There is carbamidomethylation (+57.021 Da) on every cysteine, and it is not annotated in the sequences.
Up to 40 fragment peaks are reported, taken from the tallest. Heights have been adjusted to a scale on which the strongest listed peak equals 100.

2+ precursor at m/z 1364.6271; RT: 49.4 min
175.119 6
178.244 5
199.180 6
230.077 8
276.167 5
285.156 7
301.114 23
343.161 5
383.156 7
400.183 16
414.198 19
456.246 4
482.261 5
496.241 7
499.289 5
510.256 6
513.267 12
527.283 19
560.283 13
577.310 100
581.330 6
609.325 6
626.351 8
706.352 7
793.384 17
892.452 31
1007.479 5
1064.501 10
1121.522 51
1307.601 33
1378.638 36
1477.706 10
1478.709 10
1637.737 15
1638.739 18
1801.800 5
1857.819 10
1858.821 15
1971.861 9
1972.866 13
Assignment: IIDNAVMNGYCVAWGGDVSEPGFTR (near certain)
Mods: only the fixed ones | Formula: C119H178N32O38S2 | Explained intensity: 92%
Matched peaks:
y5: 577.310
y11: 1121.522
y13: 1378.638
y12: 1307.601
y8: 892.452
int DNA: 301.114
int IDNA: 414.198
b5: 527.283
y15 13C: 1638.739
y7: 793.384
int DNAV: 400.183
y15: 1637.737
y17 13C: 1858.821
y18 13C: 1972.866
y5-NH3: 560.283
y17: 1857.819
y14 13C: 1478.709
y10: 1064.501
y14: 1477.706
y18: 1971.861
int DN: 230.077
b6: 626.351
int NAV: 285.156
y6: 706.352
a2: 199.180
b5-NH3: 510.256
y1: 175.119
b6-NH3: 609.325
int IDN: 343.161
y2: 276.167
y9: 1007.479
a5: 499.289
b4: 456.246

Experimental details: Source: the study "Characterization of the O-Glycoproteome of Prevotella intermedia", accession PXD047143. Sample origin: Prevotella intermedia ATCC 25611 = DSM 20706. Sample conditions: strain: ATCC 25611. Proteolytic enzyme: trypsin. The mass spectrometer was Orbitrap Fusion Lumos.